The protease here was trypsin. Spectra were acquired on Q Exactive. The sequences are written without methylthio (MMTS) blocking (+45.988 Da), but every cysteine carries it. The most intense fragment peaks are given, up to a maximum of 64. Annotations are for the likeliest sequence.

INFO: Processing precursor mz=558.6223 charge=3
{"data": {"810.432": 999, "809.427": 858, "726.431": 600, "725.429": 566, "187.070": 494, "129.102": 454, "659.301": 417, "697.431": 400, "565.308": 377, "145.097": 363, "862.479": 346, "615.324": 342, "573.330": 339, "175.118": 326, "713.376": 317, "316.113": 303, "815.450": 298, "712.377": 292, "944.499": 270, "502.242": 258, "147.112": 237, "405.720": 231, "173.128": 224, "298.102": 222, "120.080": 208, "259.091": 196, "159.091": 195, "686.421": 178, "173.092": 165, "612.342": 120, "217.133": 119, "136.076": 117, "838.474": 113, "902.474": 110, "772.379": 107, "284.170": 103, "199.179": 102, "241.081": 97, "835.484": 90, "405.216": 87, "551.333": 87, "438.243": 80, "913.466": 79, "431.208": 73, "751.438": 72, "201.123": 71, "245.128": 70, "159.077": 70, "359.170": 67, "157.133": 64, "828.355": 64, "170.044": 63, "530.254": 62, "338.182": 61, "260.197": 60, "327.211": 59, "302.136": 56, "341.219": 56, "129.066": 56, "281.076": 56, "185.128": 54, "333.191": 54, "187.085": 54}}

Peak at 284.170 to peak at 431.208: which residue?
A gap of 147.038 fits methionine (M) with oxidation, residue mass 147.035.

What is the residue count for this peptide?
Residues: 15.

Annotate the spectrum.
ion	m/z
y1-H2O	129.102
y1	147.112
y2	284.170
y3	431.208
y4-CH4SO	438.243
y4	502.242
b5	530.254
y5	615.324
b6	659.301
y7-CH4SO	751.438
b7	772.379
y7	815.450
y8-CH4SO	838.474
y8	902.474

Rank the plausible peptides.
KTGENEISSLLAM[Oxidation]HK
Confidence: 0.99
Competing matches: none in contention
Looks chimeric with: VARPTSLHPFNIYR (3+), giving y1 175.118, b3 327.211, y2 338.182, y4 565.308, b6 612.342, y5 712.377, b7 725.429, y6 809.427